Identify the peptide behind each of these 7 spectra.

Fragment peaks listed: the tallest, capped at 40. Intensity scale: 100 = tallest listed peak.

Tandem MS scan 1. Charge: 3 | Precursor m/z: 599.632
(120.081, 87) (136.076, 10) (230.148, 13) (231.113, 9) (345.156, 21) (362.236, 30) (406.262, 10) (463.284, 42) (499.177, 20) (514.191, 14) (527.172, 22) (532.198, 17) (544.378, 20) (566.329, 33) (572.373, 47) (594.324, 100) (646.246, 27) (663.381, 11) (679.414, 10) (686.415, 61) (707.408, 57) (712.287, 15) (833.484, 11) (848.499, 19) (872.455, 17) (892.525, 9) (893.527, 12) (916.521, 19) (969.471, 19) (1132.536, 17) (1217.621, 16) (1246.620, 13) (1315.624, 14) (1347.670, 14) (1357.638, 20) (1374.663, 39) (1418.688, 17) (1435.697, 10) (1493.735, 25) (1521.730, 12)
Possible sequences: {"(+304.21)-TGMLPANYIEFVN plus an aluminium ion in place of three protons (+23.958 Da), site not determined": "fairly confident, 90%"}
Peak labels: 120.081 is Imm-F | 136.076 is Imm-Y | 406.262 is b1+ | 463.284 is b2+ | 514.191 is y4-H2O+ | 532.198 is y4+ | 566.329 is a3+ | 594.324 is b3+ | 679.414 is a4+ | 707.408 is b4+ | 712.287 is internal PANYIE(+23.96) | 1418.688 is b10+

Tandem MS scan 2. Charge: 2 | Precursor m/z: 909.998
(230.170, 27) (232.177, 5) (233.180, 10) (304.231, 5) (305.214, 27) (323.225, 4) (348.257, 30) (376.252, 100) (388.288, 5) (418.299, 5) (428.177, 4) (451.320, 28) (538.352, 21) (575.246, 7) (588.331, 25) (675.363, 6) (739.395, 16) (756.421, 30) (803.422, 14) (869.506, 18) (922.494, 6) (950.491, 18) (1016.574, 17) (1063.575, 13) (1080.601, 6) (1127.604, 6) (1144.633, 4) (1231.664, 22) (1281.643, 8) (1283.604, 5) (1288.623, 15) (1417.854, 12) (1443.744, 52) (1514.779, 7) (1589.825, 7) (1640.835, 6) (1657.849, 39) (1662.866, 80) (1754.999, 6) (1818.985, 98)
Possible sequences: {"(+304.21)-APDSQFIW(+31.99)SK(+304.21)": "fairly confident, 90%"}
Modifications: a TMTpro tag on the N-terminus, dioxidation on W8 and a TMTpro tag on K10
Explained intensity: 70%
Peak labels: 305.214 is cleaved tag | 348.257 is a1+ | 376.252 is b1+ | 428.177 is internal PDSQ | 451.320 is y1+ | 538.352 is y2+ | 575.246 is internal PDSQF | 588.331 is b3+ | 675.363 is b4+ | 739.395 is y3-NH3+ | 756.421 is y3+ | 803.422 is b5+ | 869.506 is y4+ | 922.494 is a6+ | 950.491 is b6+ | 1016.574 is y5+ | 1063.575 is b7+ | 1127.604 is y6-NH3+ | 1144.633 is y6+ | 1231.664 is y7+ | 1281.643 is b8+ | 1443.744 is y9+ | 1818.985 is p+

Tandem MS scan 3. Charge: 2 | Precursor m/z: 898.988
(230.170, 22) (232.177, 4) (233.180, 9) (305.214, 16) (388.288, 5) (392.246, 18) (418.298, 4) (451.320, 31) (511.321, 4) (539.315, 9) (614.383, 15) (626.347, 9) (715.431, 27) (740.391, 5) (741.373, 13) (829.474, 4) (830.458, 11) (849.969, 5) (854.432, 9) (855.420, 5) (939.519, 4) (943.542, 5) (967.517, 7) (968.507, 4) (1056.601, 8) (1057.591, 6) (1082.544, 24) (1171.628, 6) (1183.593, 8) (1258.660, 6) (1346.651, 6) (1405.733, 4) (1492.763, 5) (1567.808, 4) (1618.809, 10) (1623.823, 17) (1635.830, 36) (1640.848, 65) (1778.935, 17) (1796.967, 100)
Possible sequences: {"(+304.21)-SFSNNLN(+0.98)TYK(+304.21)": "confident, 98%"}
Modifications: a TMTpro tag on the N-terminus, deamidation on N7 and a TMTpro tag on K10
Explained intensity: 58%
Peak labels: 305.214 is cleaved tag | 392.246 is b1+ | 451.320 is y1+ | 511.321 is a2+ | 539.315 is b2+ | 614.383 is y2+ | 626.347 is b3+ | 715.431 is y3+ | 740.391 is b4+ | 830.458 is y4+ | 854.432 is b5+ | 939.519 is a6+ | 943.542 is y5+ | 967.517 is b6+ | 1057.591 is y6+ | 1082.544 is b7+ | 1171.628 is y7+ | 1183.593 is b8+ | 1258.660 is y8+ | 1346.651 is b9+ | 1405.733 is y9+ | 1796.967 is p+

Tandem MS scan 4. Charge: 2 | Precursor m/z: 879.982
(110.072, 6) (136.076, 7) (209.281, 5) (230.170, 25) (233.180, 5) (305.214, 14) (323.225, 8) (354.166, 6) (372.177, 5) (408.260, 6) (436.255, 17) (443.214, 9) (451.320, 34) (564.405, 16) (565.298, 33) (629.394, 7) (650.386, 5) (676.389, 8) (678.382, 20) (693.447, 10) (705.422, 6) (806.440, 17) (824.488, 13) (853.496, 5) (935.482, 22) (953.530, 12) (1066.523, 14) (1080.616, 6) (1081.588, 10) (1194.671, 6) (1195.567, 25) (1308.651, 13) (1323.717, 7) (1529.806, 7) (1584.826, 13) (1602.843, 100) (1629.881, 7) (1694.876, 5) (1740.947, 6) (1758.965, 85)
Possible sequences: {"(+304.21)-MEIQEMQ(+0.98)LK(+304.21)": "fairly confident, 85%", "(+304.21)-MELQEMQ(+0.98)LK(+304.21)": "doubtful, 15%"}
Modifications: a TMTpro tag on the N-terminus, deamidation on Q7 and a TMTpro tag on K9
Explained intensity: 61%
Peak labels (best match): 305.214 is cleaved tag | 408.260 is a1+ | 436.255 is b1+ | 451.320 is y1+ | 564.405 is y2+ | 565.298 is b2+ | 650.386 is a3+ | 678.382 is b3+ | 693.447 is y3+ | 806.440 is b4+ | 824.488 is y4+ | 935.482 is b5+ | 953.530 is y5+ | 1066.523 is b6+ | 1081.588 is y6+ | 1194.671 is y7+ | 1195.567 is b7+ | 1308.651 is b8+ | 1323.717 is y8+ | 1758.965 is p+

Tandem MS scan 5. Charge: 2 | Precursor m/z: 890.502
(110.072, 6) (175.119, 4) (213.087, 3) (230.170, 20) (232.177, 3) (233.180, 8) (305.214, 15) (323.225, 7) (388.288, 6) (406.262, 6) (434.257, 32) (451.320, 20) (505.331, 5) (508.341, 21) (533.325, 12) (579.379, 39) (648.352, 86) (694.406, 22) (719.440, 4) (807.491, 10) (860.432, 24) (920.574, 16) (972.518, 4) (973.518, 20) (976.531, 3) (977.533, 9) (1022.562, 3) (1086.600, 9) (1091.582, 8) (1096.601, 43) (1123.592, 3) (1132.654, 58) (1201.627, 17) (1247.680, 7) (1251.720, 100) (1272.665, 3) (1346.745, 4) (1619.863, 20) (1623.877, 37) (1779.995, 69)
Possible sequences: {"(+304.21)-EVDPDLIN(+0.98)AGK(+304.21)": "confident, 99%"}
Modifications: a TMTpro tag on the N-terminus, deamidation on N8 and a TMTpro tag on K11
Explained intensity: 63%
Peak labels: 213.087 is internal DP | 305.214 is cleaved tag | 406.262 is a1+ | 434.257 is b1+ | 451.320 is y1+ | 505.331 is a2+ | 508.341 is y2+ | 533.325 is b2+ | 579.379 is y3+ | 648.352 is b3+ | 694.406 is y4+ | 807.491 is y5+ | 860.432 is b5+ | 920.574 is y6+ | 973.518 is b6+ | 1086.600 is b7+ | 1132.654 is y8+ | 1201.627 is b8+ | 1247.680 is y9+ | 1272.665 is b9+ | 1346.745 is y10+ | 1779.995 is p+

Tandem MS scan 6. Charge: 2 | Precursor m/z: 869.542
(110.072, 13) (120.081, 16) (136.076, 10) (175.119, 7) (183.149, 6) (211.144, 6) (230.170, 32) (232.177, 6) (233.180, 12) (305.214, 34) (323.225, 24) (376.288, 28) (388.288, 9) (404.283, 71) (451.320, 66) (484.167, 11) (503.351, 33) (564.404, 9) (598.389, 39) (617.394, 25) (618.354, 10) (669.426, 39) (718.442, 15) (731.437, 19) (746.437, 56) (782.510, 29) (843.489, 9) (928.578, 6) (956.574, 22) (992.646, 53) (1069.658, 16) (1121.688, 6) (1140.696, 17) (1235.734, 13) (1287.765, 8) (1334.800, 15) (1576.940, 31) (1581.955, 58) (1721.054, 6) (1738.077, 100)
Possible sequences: {"(+304.21)-VVNEPILAFK(+304.21)": "confident, 99%"}
Modifications: a TMTpro tag on the N-terminus and a TMTpro tag on K10
Explained intensity: 74%
Peak labels: 120.081 is Imm-F | 183.149 is internal PI-CO | 211.144 is internal PI | 305.214 is cleaved tag | 376.288 is a1+ | 404.283 is b1+ | 451.320 is y1+ | 503.351 is b2+ | 598.389 is y2+ | 617.394 is b3+ | 669.426 is y3+ | 718.442 is a4+ | 746.437 is b4+ | 782.510 is y4+ | 843.489 is b5+ | 928.578 is a6+ | 956.574 is b6+ | 992.646 is y6+ | 1069.658 is b7+ | 1121.688 is y7+ | 1140.696 is b8+ | 1235.734 is y8+ | 1287.765 is b9+ | 1334.800 is y9+ | 1738.077 is p+

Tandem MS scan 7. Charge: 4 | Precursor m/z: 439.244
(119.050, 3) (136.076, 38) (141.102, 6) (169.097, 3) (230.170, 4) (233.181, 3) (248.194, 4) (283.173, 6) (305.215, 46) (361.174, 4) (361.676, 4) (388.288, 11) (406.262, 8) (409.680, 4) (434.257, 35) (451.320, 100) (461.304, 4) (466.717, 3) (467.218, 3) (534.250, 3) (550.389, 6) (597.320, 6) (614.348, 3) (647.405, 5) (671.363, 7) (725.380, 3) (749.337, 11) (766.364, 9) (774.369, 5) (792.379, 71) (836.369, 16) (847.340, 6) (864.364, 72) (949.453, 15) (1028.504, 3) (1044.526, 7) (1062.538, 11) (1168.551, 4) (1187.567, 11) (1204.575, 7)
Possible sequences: {"(+304.21)-EYQDLLNVK(+304.21) with an aluminium ion in place of three protons (+23.958 Da); the site is not settled": "fairly confident, 90%"}
Peak labels: 136.076 is Imm-Y | 305.215 is cleaved tag | 406.262 is a1+ | 434.257 is b1+ | 451.320 is y1+ | 550.389 is y2+ | 597.320 is b2+ | 647.405 is y3-NH3+ | 725.380 is b3+ | 836.369 is a4+ | 847.340 is b4-NH3+ | 864.364 is b4+ | 1204.575 is b7+

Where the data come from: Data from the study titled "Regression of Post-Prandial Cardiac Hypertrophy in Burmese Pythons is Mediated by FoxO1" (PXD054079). The sample was taken from Python bivittatus. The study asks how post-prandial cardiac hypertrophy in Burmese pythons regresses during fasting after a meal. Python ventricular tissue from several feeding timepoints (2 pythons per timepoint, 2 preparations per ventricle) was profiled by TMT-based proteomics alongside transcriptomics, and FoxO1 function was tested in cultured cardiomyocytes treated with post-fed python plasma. Ventricle lysed in SDS buffer, reduced/alkylated, SP3 digestion with Lys-C/trypsin, TMTpro 16-plex labelling, high-pH reversed-phase fractionation into 12 fractions, nano C18 LC on Q Exactive HF-X, HCD MS2 data-dependent top-15. For digestion, trypsin was used. MS instrument: Q Exactive HF-X. Peaks come from MaxQuant's processed lists, in which most multiply charged fragments are given as 1+.